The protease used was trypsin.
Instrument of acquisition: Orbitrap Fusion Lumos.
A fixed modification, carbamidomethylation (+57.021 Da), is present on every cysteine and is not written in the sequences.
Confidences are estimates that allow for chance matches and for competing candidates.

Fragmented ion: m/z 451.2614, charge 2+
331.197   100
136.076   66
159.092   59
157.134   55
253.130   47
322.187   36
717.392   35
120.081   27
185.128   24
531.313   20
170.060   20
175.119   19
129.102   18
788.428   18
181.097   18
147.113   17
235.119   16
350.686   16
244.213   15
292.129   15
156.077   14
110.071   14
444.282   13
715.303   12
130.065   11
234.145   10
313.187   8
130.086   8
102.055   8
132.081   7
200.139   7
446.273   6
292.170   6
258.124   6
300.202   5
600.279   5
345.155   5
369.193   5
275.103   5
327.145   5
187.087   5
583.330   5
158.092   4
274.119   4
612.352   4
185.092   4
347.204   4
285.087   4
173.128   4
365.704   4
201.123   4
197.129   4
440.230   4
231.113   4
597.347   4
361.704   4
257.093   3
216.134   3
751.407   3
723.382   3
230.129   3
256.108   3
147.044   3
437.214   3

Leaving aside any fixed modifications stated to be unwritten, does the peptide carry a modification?
Modifications to report: none.

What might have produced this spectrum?
LAWSIPSK
Assignment confidence: 0.99

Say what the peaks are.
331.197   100 y3+
136.076   66 ?
159.092   59 W immonium
157.134   55 a2+
253.130   47 ?
322.187   36 ?
717.392   35 y6+
120.081   27 ?
185.128   24 b2+
531.313   20 y5+
170.060   20 ?
175.119   19 ?
129.102   18 y1-H2O+
788.428   18 y7+
181.097   18 ?
147.113   17 y1+
235.119   16 ?
350.686   16 y6-NH3++
244.213   15 ?
292.129   15 ?
156.077   14 ?
110.071   14 ?
444.282   13 y4+
715.303   12 ?
130.065   11 ?
234.145   10 y2+
313.187   8 y3-H2O+
130.086   8 y1-NH3+
102.055   8 ?
132.081   7 ?
200.139   7 ?
446.273   6 ?
292.170   6 ?
258.124   6 int AW
300.202   5 ?
600.279   5 ?
345.155   5 int AWS
369.193   5 ?
275.103   5 ?
327.145   5 int AWS-H2O
187.087   5 ?
583.330   5 ?
158.092   4 ?
274.119   4 int WS
612.352   4 ?
185.092   4 int PS
347.204   4 ?
285.087   4 ?
173.128   4 int SI-CO
365.704   4 ?
201.123   4 int SI
197.129   4 ?
440.230   4 b4-H2O+
231.113   4 ?
597.347   4 ?
361.704   4 ?
257.093   3 ?
216.134   3 y2-H2O+
751.407   3 ?
723.382   3 ?
230.129   3 int AW-CO
256.108   3 int WS-H2O
147.044   3 ?
437.214   3 ?